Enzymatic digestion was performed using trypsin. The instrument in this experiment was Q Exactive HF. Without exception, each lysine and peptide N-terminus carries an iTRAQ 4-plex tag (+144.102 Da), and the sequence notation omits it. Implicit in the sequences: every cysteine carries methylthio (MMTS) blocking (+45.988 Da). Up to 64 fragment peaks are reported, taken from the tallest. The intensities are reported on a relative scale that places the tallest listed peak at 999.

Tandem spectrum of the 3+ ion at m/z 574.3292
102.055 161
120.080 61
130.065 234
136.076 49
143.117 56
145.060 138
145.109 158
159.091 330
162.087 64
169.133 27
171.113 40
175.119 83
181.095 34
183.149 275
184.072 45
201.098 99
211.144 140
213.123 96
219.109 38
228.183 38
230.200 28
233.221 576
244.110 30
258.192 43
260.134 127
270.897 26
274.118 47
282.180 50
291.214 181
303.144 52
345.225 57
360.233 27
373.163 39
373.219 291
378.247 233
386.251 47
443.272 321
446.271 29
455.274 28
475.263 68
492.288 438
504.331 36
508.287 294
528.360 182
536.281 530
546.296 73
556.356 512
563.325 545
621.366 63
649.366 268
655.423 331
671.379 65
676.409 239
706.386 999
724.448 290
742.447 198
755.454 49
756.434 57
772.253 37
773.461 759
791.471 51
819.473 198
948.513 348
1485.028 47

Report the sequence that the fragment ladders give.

For precursor m/z 574.3292 and charge 3+: neutral mass 1719.966 Da.

y ladder, starting at 19.018 for water plus a proton, read from the C-terminus:
y1 291.214: +272.196 = K(+144.10)
y2 378.247: +87.033 = S
y3 492.288: +114.041 = N
y4 563.325: +71.037 = A
y5 676.409: +113.084 = L/I
y6 773.461: +97.052 = P
Spacing between the final y ion and MH+: 947.51 = residues not identified by this step

b ladder as read from the N-terminus, with a proton (1.007) as the base:
b1 260.134: +259.127 = D with the terminal +144.10
b2 373.219: +113.085 = L/I
b3 536.281: +163.062 = Y
b4 649.366: +113.085 = L/I
b5 706.386: +57.020 = G
b6 819.473: +113.087 = L/I
b7 948.513: +129.040 = E

The spectrum matches DLYLGIEPLANSK, whose calculated mass is 1719.965 Da. Caveat: nothing in these steps tells L from I.

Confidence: very strong
Assignments: 706.386 (b5); 773.461 (y6); 563.325 (y4); 536.281 (b3); 492.288 (y3); 948.513 (b7); 508.287 (a3); 373.219 (b2); 183.149 (internal-PL-CO); 649.366 (b4); 676.409 (y5); 378.247 (y2); 819.473 (b6); 291.214 (y1); 102.055 (E immonium); 145.109 (cleaved tag); 211.144 (internal-PL); 260.134 (b1); 546.296 (y4-NH3); 475.263 (y3-NH3); 756.434 (y6-NH3); 345.225 (a2); 143.117 (internal-LG-CO); 791.471 (a6); 282.180 (internal-PLA); 136.076 (Y immonium); 755.454 (y6-H2O); 171.113 (internal-LG); 360.233 (y2-H2O)